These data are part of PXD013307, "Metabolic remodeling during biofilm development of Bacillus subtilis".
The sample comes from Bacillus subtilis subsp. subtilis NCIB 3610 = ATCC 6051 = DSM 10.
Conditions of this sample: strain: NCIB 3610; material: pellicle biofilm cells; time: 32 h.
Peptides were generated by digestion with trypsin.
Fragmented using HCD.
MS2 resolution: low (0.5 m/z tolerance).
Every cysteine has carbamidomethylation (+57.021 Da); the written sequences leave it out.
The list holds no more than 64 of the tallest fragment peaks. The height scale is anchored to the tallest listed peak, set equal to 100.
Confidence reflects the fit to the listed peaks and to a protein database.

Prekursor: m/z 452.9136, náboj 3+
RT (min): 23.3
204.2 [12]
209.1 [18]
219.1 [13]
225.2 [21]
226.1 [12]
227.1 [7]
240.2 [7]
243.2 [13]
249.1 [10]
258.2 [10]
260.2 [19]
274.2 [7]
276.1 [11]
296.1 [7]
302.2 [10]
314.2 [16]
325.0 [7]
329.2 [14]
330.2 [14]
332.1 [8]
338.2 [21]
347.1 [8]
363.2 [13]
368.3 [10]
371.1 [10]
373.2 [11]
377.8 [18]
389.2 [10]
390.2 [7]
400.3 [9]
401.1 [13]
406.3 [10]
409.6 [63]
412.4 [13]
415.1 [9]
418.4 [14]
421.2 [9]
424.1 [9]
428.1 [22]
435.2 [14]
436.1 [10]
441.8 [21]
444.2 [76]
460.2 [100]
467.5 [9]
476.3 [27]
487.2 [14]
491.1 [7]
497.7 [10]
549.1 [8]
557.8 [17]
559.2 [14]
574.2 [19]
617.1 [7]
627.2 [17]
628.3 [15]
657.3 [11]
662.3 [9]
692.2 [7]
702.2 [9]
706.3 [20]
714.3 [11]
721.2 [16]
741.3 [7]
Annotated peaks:
- 260.2: y2
- 389.2: y3
- 627.2: y5
- 314.2: y5++
- 557.8: y9++
- 406.3: b3
- 225.2: b2-H2O
- 243.2: b2 or y2-NH3
Rank 1: NKYPNLHTEIK, 0.99
Elemental formula: C61H97N17O18; Calculated mass: 1355.7197 Da; Precursor error: -0.6 ppm; Matched intensity: 12%; Bonds covered: 5 of 10; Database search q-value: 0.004; Protein: Intracellular iron chaperone frataxin (fra, Q797E6); Protein's organism: Bacillus subtilis; Stretches of unproven order: N1-K2, P4-L6, H7-T8, I10-K11